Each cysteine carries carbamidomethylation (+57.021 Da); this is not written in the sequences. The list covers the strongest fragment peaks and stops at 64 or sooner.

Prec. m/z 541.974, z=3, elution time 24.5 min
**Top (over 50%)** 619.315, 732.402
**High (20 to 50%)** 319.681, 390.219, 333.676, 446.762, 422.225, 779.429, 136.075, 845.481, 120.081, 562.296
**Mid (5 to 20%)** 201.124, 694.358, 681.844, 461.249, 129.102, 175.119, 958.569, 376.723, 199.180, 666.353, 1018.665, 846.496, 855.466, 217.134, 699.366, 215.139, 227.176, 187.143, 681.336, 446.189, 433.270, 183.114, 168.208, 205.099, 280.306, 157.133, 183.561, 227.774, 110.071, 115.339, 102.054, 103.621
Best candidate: QRHPFLLLGTTANR
Confidence: confident, 99%
Mods: none
Calculated monoisotopic mass: 1622.9005 Da
Matched intensity: 57%
From protein: Mannose-1-phosphate guanylyltransferase regulatory subunit alpha (GMPPA, Q96IJ6)
Protein positions: 133-146
Annotation: y6 = 619.315, y7 = 732.402, b6²⁺ = 390.219, b5²⁺ = 333.676, b7²⁺ = 446.762, b3 = 422.225, b6 = 779.429, y8 = 845.481, imm(F) = 120.081, y5 = 562.296, y4 = 461.249, y1 = 175.119, y9 = 958.569, internal-LL-CO = 199.180, b5 = 666.353, internal-LL = 227.176, imm(H) = 110.071

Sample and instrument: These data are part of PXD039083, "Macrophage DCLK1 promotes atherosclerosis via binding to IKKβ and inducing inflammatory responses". Biological source: Homo sapiens. Experimental condition: strain: HEK293T; material: cell lysate immunoprecipitate; genotype: Flag-DCLK1 overexpression; extract: co-immunoprecipitation. Proteolysis: trypsin. Precursors were fragmented using HCD; instrument: Q Exactive Plus.